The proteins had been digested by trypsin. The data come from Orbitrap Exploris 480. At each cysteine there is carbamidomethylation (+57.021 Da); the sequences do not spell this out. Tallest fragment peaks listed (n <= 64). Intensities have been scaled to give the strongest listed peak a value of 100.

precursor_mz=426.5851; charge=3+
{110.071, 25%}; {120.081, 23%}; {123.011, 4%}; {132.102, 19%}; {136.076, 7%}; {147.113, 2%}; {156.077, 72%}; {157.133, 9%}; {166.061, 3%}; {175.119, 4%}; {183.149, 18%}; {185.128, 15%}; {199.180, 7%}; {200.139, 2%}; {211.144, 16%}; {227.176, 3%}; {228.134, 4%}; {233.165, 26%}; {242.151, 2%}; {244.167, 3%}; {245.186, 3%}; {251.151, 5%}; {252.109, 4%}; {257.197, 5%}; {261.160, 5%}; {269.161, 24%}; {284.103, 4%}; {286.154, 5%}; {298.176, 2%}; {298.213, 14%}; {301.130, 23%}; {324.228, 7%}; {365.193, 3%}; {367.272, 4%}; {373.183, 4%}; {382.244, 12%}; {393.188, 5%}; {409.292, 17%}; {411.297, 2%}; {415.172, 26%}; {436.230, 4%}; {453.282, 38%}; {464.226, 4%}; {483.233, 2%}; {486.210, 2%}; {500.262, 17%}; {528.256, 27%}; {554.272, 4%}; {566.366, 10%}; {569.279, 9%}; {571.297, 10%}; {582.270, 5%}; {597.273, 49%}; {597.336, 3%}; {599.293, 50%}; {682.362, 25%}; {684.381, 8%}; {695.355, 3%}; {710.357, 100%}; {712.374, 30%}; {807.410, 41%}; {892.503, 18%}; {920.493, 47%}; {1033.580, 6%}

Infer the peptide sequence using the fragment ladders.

Precursor: m/z 426.5851; charge: 3+; neutral mass: 1276.733 Da.

From the C-terminus, the y series, with water plus one proton (19.018) as its origin:
y1 156.077: +137.059 = H
y2 269.161: +113.084 = L/I
y3 382.244: +113.083 = L/I
y4 453.282: +71.038 = A
y5 566.366: +113.084 = L/I
Final y -> MH+: 711.37 = a gap (residues unknown)

b series, read from the N-terminus, starting from a proton (1.007):
b2 301.130: +300.123 = a mass that would fit H + Y, or N + W
b3 415.172: +114.042 = N
b4 528.256: +113.084 = L/I
b5 599.293: +71.037 = A
b6 712.374: +113.081 = L/I

Putting the steps together: <gap 300.123>NLALLALLH. This is not a full sequence. Read L as L or I.

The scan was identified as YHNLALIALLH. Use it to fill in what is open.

300.123: YH, 300.122 by calculation
The peptide's calculated mass is 1276.729 Da.

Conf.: 0.99
Assignments: imm H at 110.071, imm Y at 136.076, y1 at 156.077, y2-H2O at 251.151, y2 at 269.161, int LAL at 298.213, b2 at 301.130, int HNL at 365.193, y3 at 382.244, int LALI at 411.297, b3 at 415.172, int HNLA at 436.230, y4 at 453.282, a4 at 500.262, b4 at 528.256, y5 at 566.366, a5 at 571.297, b5-NH3 at 582.270, b5 at 599.293, a6 at 684.381, b6-NH3 at 695.355, b6 at 712.374